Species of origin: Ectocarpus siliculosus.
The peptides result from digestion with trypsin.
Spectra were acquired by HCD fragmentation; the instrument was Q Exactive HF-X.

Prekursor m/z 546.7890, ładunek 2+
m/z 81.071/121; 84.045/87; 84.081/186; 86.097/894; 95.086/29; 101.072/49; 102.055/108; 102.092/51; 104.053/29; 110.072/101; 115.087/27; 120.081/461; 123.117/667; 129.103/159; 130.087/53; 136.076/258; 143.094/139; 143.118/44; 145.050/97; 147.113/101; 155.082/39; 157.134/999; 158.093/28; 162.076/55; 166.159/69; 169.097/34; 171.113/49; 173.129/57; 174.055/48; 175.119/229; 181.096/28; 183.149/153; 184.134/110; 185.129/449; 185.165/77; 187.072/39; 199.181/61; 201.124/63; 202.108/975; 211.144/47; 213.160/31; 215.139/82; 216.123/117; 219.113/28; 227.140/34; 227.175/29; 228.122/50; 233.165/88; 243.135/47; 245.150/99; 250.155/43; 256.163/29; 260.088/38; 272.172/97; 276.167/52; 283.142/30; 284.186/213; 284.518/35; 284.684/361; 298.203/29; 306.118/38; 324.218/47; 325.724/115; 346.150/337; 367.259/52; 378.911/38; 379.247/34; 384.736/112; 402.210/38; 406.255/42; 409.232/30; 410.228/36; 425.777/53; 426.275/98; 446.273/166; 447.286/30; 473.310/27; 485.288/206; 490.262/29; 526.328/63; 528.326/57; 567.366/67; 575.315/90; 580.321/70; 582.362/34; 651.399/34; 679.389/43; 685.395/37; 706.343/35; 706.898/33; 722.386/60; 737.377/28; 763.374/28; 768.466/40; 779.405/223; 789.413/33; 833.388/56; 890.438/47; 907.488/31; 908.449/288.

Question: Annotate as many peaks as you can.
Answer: 157.134: a_2, 86.097: imm. L/I, 120.081: imm. F, 185.129: b_2, 908.449: y_8, 175.119: y_1, 779.405: y_7, 446.273: y_4, 102.055: imm. E, 575.315: y_5, 84.045: imm. E-H2O, 722.386: y_6, 276.167: y_2, 890.438: y_8-H2O, 158.093: y_1-NH3

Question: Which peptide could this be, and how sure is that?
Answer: AIEGFEGLTR
Confidence: confident, 99%
Other contenders: nothing close

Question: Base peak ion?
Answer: The ion a_2 gives the peak at m/z 157.134; it corresponds to the first 2 residues (AI), charge 1+, minus CO.

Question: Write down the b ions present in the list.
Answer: b2.

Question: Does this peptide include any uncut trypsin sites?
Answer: Zero.